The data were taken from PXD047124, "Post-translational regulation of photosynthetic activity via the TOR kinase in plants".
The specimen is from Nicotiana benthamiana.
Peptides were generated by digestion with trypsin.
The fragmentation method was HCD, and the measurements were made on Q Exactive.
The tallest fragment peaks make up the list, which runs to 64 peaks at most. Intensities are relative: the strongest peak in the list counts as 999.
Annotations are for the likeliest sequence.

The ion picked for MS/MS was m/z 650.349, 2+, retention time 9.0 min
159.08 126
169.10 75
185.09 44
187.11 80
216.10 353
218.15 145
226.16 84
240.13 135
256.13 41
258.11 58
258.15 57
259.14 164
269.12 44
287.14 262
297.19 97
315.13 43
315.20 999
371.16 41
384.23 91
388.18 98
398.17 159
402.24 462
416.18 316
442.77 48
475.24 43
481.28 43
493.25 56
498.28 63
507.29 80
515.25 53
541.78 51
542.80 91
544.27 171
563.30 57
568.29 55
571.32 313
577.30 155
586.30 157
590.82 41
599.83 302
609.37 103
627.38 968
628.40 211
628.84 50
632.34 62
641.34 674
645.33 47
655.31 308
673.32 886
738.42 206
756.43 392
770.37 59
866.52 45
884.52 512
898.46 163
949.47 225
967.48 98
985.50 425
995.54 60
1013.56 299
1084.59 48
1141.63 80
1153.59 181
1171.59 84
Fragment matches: 159.08 is b1 | 169.10 is internal PA | 185.09 is internal SP | 216.10 is b2 | 218.15 is y2 | 226.16 is internal PK | 240.13 is internal EK-H2O | 256.13 is internal SPA | 258.11 is internal GAE | 258.15 is internal EK | 259.14 is a3 | 269.12 is b3-H2O | 287.14 is b3 | 297.19 is y3-H2O | 315.20 is y3 | 384.23 is y4-H2O | 388.18 is a4 | 398.17 is b4-H2O | 402.24 is y4 | 416.18 is b4 | 442.77 is y8^2+ | 481.28 is internal PKSPA | 493.25 is b9^2+ | 498.28 is y9-H2O^2+ | 507.29 is y9^2+ | 541.78 is b10^2+ | 542.80 is y10^2+ | 544.27 is b5 | 568.29 is b11-H2O^2+ | 571.32 is y11^2+ | 577.30 is b11^2+ | 609.37 is y6-H2O | 627.38 is y6 | 641.34 is parent-H2O^2+ | 645.33 is a6 | 655.31 is b6-H2O | 673.32 is b6 | 738.42 is y7-H2O | 756.43 is y7 | 770.37 is b7 | 884.52 is y8 | 898.46 is b8 | 967.48 is b9-H2O | 985.50 is b9 | 1013.56 is y9 | 1084.59 is y10 | 1141.63 is y11 | 1153.59 is b11
First choice: (+57.02)-TGAEKEPKSPAK [0.85]
Modifications: carbamidomethylation on the N-terminus | Calculated monoisotopic mass: 1298.6830 Da | Bonds covered: 11 of 11 | Order not fixed by the main ion series: none